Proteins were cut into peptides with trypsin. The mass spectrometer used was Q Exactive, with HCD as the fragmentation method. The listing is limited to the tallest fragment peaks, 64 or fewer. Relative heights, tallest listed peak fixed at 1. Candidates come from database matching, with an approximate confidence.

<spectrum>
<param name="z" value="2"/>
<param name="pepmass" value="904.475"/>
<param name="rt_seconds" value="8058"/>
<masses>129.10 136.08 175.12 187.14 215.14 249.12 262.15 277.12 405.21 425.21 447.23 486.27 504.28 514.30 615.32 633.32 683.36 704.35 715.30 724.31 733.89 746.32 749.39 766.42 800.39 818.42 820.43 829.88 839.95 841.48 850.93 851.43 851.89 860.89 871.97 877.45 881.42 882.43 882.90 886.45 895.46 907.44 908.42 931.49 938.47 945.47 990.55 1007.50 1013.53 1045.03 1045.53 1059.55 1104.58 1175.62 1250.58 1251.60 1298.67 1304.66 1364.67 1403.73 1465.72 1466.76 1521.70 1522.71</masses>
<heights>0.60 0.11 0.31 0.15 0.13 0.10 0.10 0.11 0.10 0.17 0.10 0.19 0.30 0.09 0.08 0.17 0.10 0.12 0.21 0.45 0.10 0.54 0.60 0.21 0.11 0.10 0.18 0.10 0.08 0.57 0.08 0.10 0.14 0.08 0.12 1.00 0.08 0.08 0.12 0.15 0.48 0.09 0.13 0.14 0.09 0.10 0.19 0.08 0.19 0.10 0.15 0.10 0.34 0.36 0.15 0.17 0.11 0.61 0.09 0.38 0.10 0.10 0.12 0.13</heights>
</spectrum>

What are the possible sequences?
EFKVEANIGAPQVSYR
Match confidence: secure

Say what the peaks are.
136.08 imm(Y) | 175.12 y1 | 249.12 a2 | 277.12 b2 | 405.21 b3 | 425.21 y3 | 486.27 b4-18 | 504.28 b4 | 615.32 b5-18 | 633.32 b5 | 683.36 b13-18^2 | 704.35 b6 | 749.39 y6 | 766.42 y14^2 | 800.39 b7-18 | 820.43 y7 | 839.95 y15^2 | 877.45 y8 | 895.46 p-18^2 | 931.49 b8 | 990.55 y9 | 1059.55 b10 | 1104.58 y10 | 1175.62 y11 | 1304.66 y12 | 1403.73 y13

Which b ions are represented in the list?
b2, b3, b4, b5, b6, b8 and b10.

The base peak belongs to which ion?
m/z 877.45 = y8; the last 8 residues (GAPQVSYR), charge 1+.

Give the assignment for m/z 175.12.
The identity of the m/z 175.12 peak is y1: the last residue (R), charge 1+.

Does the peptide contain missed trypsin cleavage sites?
1, on the C-terminal side of K3.